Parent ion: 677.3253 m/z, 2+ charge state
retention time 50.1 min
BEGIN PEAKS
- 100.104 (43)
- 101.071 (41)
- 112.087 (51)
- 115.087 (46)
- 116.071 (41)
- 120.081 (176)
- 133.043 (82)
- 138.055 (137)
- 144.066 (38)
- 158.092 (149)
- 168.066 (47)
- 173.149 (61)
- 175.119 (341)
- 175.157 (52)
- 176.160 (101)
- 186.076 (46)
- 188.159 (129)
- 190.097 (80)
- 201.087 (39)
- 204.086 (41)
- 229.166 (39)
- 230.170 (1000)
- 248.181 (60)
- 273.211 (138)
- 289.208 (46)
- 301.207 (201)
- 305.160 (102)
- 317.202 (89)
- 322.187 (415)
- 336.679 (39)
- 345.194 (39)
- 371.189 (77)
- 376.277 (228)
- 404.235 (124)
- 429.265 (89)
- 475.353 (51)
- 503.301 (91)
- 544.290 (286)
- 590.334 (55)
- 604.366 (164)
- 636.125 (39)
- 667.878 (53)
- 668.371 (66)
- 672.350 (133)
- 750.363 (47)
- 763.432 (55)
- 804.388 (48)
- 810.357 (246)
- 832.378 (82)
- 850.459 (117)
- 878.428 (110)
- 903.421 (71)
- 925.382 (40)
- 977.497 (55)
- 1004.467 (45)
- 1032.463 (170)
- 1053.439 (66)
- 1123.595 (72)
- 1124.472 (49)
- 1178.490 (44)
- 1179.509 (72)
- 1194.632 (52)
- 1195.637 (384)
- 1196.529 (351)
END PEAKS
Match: (tmt)-AQDQC(cam)AEFR
Confidence: near certain
Lower-ranked matches: n/a
PTMs: a TMT 6/10/11-plex tag on the N-terminus and carbamidomethylation on C5
Formula: C53[13C]4H89N16[15N]O19S
Calculated mass: 1352.6346 Da
Intensity explained: 53%
Taxon: Equus caballus
Neutral mass: 1352.636 Da
Matched peaks: cleaved tag at 230.17, y2 at 322.19, y1 at 175.12, b3 at 544.29, y6 at 810.36, b1 at 301.21, immonium F at 120.08, b7 at 1032.46, y1-NH3 at 158.09, a1 at 273.21, b4 at 672.35, y2-NH3 at 305.16, b2 at 429.27, b5 at 832.38, immonium C(cam) at 133.04, b6 at 903.42, y8 at 1053.44, immonium R-NH3 at 112.09, a5 at 804.39, a7 at 1004.47, immonium Q at 101.07, y7 at 925.38

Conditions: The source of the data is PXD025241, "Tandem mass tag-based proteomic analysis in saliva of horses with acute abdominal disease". Source species: Equus caballus. Conditions of this sample: material: saliva; mixed conditions: acute abdominal disease and healthy horses with pooled internal standard. enzyme=trypsin. These spectra were measured on Q Exactive Plus.